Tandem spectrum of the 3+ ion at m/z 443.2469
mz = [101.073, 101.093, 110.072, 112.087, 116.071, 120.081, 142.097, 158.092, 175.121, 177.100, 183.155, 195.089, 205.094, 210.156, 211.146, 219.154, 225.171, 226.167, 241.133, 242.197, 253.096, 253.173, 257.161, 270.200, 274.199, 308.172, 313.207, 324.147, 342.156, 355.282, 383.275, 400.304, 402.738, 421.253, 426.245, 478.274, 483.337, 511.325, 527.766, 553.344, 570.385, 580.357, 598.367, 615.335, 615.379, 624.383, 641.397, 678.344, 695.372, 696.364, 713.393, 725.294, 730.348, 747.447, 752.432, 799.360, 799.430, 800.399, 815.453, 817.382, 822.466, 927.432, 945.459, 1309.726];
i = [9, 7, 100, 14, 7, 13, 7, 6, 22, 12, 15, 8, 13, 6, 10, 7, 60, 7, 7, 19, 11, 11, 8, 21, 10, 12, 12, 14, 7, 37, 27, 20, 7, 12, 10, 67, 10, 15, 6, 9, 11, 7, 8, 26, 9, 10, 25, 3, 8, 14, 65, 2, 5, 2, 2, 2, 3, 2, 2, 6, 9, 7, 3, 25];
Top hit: RIIQSDHGFVR, confident
Modified residues: none
Molecular formula: C58H94N20O16
Monoisotopic mass: 1326.7157 Da
Mass error: +2.4 ppm
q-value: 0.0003
Identified fragments: 110.07 -> Imm-H | 112.09 -> Imm-R-NH3 | 120.08 -> Imm-F | 158.09 -> y1-NH3 | 175.12 -> y1 | 242.20 -> a2 | 257.16 -> y2-NH3 | 308.17 -> y5(2+) | 342.16 -> internal HGF | 355.28 -> a3 | 383.28 -> b3 | 421.25 -> y3 | 478.27 -> y4 | 483.34 -> a4 | 511.33 -> b4 | 527.77 -> b9(2+) | 580.36 -> b5-H2O | 598.37 -> b5 | 615.34 -> y5 | 695.37 -> b6-H2O | 696.36 -> b6-NH3 | 713.39 -> b6 | 817.38 -> y7 | 927.43 -> y8-H2O | 945.46 -> y8

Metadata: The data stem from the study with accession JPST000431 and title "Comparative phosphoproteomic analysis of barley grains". Conditions of this sample: organism: Hordeum vulgare; material: seed embryo; extract: phosphopeptide enrichment (HAMMOC). Cleavage enzyme: trypsin. The instrument was TripleTOF 5600.